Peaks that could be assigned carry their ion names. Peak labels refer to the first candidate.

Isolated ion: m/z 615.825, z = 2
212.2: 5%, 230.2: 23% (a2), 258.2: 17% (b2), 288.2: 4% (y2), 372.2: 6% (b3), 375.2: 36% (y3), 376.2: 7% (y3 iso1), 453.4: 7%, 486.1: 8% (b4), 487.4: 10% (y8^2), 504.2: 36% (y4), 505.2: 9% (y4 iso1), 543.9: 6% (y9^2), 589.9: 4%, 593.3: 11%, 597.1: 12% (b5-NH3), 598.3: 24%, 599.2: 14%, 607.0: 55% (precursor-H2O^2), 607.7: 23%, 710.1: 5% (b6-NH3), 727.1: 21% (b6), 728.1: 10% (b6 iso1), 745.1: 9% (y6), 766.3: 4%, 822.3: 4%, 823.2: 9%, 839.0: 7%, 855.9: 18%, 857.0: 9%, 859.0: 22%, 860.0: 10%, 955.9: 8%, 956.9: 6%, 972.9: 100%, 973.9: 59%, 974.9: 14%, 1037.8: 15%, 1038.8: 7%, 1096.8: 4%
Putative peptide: [+57.0215]-SLNNQIESIR (75%)
Observed mass: 1229.635 Da

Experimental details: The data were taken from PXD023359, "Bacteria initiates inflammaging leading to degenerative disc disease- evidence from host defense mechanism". Organism(s): Homo sapiens. The sample: clinical group: normal disc. Protein digestion was performed with trypsin. Peptides were fragmented with CID and the spectra were recorded on LTQ Orbitrap Velos. Fragment masses are of low resolution, good to about 0.5 m/z.